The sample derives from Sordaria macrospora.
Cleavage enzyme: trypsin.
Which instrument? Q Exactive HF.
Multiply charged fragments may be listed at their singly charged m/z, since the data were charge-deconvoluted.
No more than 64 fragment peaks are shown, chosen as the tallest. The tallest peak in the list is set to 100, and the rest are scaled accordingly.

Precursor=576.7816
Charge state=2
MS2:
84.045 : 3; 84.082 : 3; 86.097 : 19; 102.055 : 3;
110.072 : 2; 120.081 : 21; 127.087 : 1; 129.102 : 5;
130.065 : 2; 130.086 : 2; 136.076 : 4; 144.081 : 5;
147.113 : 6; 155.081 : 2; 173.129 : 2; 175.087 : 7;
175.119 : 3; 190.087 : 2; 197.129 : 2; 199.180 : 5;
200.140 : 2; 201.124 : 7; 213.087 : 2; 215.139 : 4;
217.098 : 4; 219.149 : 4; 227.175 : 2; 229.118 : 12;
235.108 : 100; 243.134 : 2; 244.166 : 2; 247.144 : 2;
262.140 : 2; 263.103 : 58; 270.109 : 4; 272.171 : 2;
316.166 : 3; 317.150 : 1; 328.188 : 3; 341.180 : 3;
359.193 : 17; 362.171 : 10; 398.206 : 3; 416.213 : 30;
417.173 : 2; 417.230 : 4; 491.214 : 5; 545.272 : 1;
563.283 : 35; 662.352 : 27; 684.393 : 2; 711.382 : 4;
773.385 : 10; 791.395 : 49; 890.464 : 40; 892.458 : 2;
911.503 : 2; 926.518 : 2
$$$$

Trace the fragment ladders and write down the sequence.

Precursor: m/z 576.7816; charge: 2+; neutral mass: 1151.549 Da.

y ladder (C-terminus first), start = water + proton (19.018):
y1 147.113: +128.095 = K
y2 262.140: +115.027 = D
y3 359.193: +97.053 = P
y4 416.213: +57.020 = G
y5 563.283: +147.070 = F
y6 662.352: +99.069 = V
y7 791.395: +129.043 = E
y8 890.464: +99.069 = V
Interval from the last y ion to the full peptide (MH+): 262.09 = possibly D + F, or M + M (order not shown)

b ladder, read from the N-terminal end, beginning with a proton (1.007):
b2 263.103: +262.096 = possibly D + F, or M + M (order not shown)
b3 362.171: +99.068 = V
b4 491.214: +129.043 = E

Together the steps give [262.096]VEVFGPDK, with each open stretch written as its mass.

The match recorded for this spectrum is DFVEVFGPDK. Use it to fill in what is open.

262.096: DF, 262.095 by calculation
Calculated mass 1151.550 Da; observed 1151.549 Da.

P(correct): 99%
What each peak is: 84.045 = imm(E-H2O), 84.082 = imm(K-NH3), 102.055 = imm(E), 120.081 = imm(F), 127.087 = internal GP-CO, 129.102 = y1-H2O, 130.086 = y1-NH3, 147.113 = y1, 155.081 = internal GP, 201.124 = internal VE-CO, 213.087 = internal PD, 219.149 = internal FV-CO, 229.118 = internal VE, 235.108 = a2, 247.144 = internal FV, 262.140 = y2, 263.103 = b2, 270.109 = internal GPD, 328.188 = internal VEV, 341.180 = y3-H2O, 359.193 = y3, 362.171 = b3, 398.206 = y4-H2O, 416.213 = y4, 491.214 = b4, 545.272 = y5-H2O, 563.283 = y5, 662.352 = y6, 773.385 = y7-H2O, 791.395 = y7, 890.464 = y8